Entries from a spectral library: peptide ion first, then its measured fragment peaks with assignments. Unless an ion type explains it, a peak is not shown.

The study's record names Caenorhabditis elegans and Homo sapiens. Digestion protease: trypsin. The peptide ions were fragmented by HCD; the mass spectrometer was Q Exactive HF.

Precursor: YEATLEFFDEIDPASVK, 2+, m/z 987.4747
136.076		350 <imm(Y)>,
147.113		82 <y1>,
155.081		36 <int AT-H2O>,
169.098		49 <int PA>,
173.092		69 <int AT>,
187.145		78 <int TL-CO>,
197.129		66 <int TL-H2O>,
215.139		90 <int TL>,
238.119		50 <int PAS-H2O>,
243.134		78 <int LE>,
246.181		47 <y2>,
256.127		62 <int PAS>,
265.118		283 <a2>,
277.119		35 <int EF>,
284.123		94 <int DPA>,
293.113		460 <b2>,
302.134		38 <int EAT>,
326.172		33 <int IDP>,
333.216		101 <y3>,
355.197		74 <int PASV>,
364.150		159 <b3>,
392.144		34 <int FDE>,
397.205		64 <int IDPA>,
447.188		158 <b4-H2O>,
465.198		52 <b4>,
483.294		60 <y5-H2O>,
501.304		999 <y5>,
539.214		33 <int EFFD>,
560.268		40 <b5-H2O>,
616.331		184 <y6>,
729.422		66 <y7>,
858.462		77 <y8>,
973.481		136 <y9>,
1120.552		195 <y10>,
1267.622		193 <y11>,
1378.646		41 <y12-H2O>,
1396.662		159 <y12>,
1509.749		68 <y13>
Match probability: 99%

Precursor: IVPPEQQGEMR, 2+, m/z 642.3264
101.071		39 <imm(Q)>,
102.055		22 <imm(E)>,
112.087		19 <imm(R-NH3)>,
158.092		26 <y1-NH3>,
169.133		21 <int VP-CO>,
175.119		79 <y1>,
185.165		136 <a2>,
195.113		23 <int PP>,
197.129		22 <int VP>,
199.108		23 <int PE-CO>,
213.159		57 <b2>,
227.103		51 <int PE>,
306.159		120 <y2>,
324.155		19 <int PPE>,
355.160		25 <int PEQ>,
479.210		21 <y8-NH3 2+>,
487.722		214 <y8 2+>,
492.221		32 <y4>,
527.739		18 <y9-NH3 2+>,
536.249		999 <y9 2+>,
620.278		38 <y5>,
731.315		21 <y6-NH3>,
748.345		55 <y6>,
877.387		51 <y7>,
974.439		165 <y8>,
1071.488		144 <y9>
Match probability: 99%